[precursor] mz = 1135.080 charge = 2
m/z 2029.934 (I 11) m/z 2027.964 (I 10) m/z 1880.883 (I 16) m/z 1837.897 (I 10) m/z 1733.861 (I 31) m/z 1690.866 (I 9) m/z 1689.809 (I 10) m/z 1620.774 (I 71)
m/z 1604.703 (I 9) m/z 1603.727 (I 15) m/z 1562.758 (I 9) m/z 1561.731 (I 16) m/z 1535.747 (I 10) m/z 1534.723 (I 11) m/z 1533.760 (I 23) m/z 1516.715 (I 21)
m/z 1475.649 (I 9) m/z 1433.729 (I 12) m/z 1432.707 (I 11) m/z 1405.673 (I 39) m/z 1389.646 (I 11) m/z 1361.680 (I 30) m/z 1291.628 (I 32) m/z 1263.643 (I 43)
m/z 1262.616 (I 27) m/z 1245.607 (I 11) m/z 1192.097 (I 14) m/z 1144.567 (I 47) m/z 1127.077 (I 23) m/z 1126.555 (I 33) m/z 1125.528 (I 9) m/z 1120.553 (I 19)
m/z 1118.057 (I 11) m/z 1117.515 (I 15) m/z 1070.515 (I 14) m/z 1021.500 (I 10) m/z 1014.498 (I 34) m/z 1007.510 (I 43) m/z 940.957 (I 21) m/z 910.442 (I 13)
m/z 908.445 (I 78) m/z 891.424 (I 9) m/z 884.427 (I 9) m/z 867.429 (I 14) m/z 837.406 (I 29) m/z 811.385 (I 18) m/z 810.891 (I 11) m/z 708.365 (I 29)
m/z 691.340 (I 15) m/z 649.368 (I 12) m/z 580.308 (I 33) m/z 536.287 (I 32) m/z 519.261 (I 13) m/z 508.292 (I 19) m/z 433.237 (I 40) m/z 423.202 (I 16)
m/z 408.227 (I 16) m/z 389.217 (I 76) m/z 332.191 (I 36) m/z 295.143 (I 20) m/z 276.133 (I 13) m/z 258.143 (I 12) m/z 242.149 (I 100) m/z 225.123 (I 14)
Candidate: IQFFLSQNFHVAEQFTGQK, probability 99%
Mods: none | Molecular formula: C106H153N27O29 | Explained intensity: 78% | Bond coverage: 15 of 18 | Protein's organism: Bacillus atrophaeus | Order taken from the database: I1-Q2, G17-K19
Ion assignments: b(2)-NH3 = 225.12 | b(2) = 242.15 | y(2)-NH3 = 258.14 | internal-QF = 276.13 | internal-FF = 295.14 | y(3) = 332.19 | b(3) = 389.22 | internal-FFL = 408.23 | internal-QFF = 423.20 | y(4) = 433.24 | a(4) = 508.29 | b(4)-NH3 = 519.26 | b(4) = 536.29 | y(5) = 580.31 | b(5) = 649.37 | y(6)-NH3 = 691.34 | y(6) = 708.37 | y(14)++ = 810.89 | y(7) = 837.41 | y(15)++ = 867.43 | y(8)-NH3 = 891.42 | y(8) = 908.45 | b(15)-NH3++ = 910.44 | y(16)++ = 940.96 | y(9) = 1007.51 | y(17)++ = 1014.50 | precursor-NH3++ = 1126.56 | y(10) = 1144.57 | b(10)-NH3 = 1245.61 | b(10) = 1262.62 | y(11) = 1291.63 | b(11) = 1361.68 | y(12) = 1405.67 | y(13)-NH3 = 1516.72 | y(13) = 1533.76 | y(14)-NH3 = 1603.73 | y(14) = 1620.77 | b(14) = 1689.81 | y(15) = 1733.86 | y(17) = 2027.96

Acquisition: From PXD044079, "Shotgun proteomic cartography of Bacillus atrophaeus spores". Taxon: Bacillus atrophaeus ATCC 9372. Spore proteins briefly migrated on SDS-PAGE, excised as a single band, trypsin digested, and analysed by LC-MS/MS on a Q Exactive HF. Recorded for this sample: strain: ATCC 9372; material: spores; extract: SDS-PAGE single band, trypsin digest. Peptides were produced with trypsin as the protease. The mass spectrometer was Q Exactive HF.